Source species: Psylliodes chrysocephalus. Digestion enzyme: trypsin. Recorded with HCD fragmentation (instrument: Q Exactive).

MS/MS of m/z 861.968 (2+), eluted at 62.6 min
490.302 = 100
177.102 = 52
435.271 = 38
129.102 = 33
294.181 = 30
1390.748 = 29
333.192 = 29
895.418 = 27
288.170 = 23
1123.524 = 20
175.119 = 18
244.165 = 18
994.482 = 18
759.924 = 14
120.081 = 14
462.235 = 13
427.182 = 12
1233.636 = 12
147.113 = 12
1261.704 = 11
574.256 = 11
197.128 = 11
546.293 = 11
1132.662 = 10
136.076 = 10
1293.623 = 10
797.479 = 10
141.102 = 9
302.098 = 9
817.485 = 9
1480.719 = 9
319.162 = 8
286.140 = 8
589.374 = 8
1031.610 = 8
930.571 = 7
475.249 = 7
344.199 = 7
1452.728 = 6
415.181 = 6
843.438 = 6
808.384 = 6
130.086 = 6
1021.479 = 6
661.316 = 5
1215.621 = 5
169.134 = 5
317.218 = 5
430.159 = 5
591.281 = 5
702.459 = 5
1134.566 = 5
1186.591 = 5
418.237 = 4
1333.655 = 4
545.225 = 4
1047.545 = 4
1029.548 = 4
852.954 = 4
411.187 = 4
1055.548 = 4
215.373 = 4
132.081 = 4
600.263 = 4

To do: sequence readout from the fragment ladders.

The 2+ precursor at m/z 861.968 corresponds to a neutral mass of 1721.921 Da.

The y series is read from the C-terminus and starts from water plus a proton (19.018):
y1 147.113: +128.095 = K
y2 294.181: +147.068 = F
y4 490.302: +196.121 = a gap consistent with P + V
y5 589.374: +99.072 = V
y6 702.459: +113.085 = L/I
y7 817.485: +115.026 = D
y8 930.571: +113.086 = L/I
y9 1031.610: +101.039 = T
y10 1132.662: +101.052 = T
y11 1261.704: +129.042 = E
y12 1390.748: +129.044 = E
Difference between MH+ and the last y ion: 332.18 = a gap, not read here

From the N-terminus, the b series, with one proton (1.007) as its origin:
b ion 333.192: +332.185 = a gap, not read here
b ion 462.235: +129.043 = E
b ion 591.281: +129.046 = E
b ion 1021.479: +430.198 = a gap, not read here
b ion 1134.566: +113.087 = L/I
b ion 1233.636: +99.070 = V

Sequence with mass gaps: <gap 332.185>EETTLDLV<gap 196.121>FK. L is written for L/I.

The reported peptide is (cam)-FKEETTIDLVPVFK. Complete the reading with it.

(cam)-FK weighs 332.185, for the gap of 332.185.
PV weighs 196.121, for the gap of 196.121.
Peptide mass: 1721.924 Da (calculated).

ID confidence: 85%
Peak annotations: 147.113 y1, 294.181 y2, 490.302 y4, 589.374 y5, 702.459 y6, 817.485 y7, 930.571 y8, 1031.610 y9, 1132.662 y10, 1261.704 y11, 1390.748 y12, 759.924 y13++, 333.192 b2, 462.235 b3, 591.281 b4, 1021.479 b8, 1134.566 b9, 1233.636 b10, 129.102 y1-H2O, 130.086 y1-NH3, 574.256 b4-NH3, 1215.621 b10-H2O, 177.102 a1, 852.954 prec-H2O++, 169.134 internal-VP-CO, 197.128 internal-VP, 344.199 internal-PVF, 120.081 immonium F